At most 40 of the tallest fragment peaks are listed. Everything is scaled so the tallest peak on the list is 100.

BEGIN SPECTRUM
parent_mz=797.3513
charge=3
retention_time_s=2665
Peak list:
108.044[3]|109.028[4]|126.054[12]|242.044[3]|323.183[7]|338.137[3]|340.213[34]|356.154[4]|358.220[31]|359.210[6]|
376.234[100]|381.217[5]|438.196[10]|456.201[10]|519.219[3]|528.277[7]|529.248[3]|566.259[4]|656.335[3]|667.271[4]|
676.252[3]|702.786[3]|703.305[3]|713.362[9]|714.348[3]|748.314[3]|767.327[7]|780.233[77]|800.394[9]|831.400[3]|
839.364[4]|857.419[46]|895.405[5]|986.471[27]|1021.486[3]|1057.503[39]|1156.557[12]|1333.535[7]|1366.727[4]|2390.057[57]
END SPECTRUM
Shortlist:
1) GSGTANQC(+305.07)PIVAEGSGQFSFK [85%]
Modified residues: glutathionylation on C8
Calculated mass: 2389.0315 Da
Cleavages seen: 10 of 20
Peaks accounted for: b5-18 356.154, y3 381.217, y4 528.277, y10^2 529.248, y5 656.335, y6 713.362, y7 800.394, y8 857.419, y9 986.471, y10 1057.503, y11 1156.557, b11 1333.535, y13 1366.727

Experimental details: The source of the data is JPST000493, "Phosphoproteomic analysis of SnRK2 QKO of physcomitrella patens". Sample conditions: organism: Physcomitrella patens. Digestion: trypsin. MS/MS acquired on TripleTOF 5600.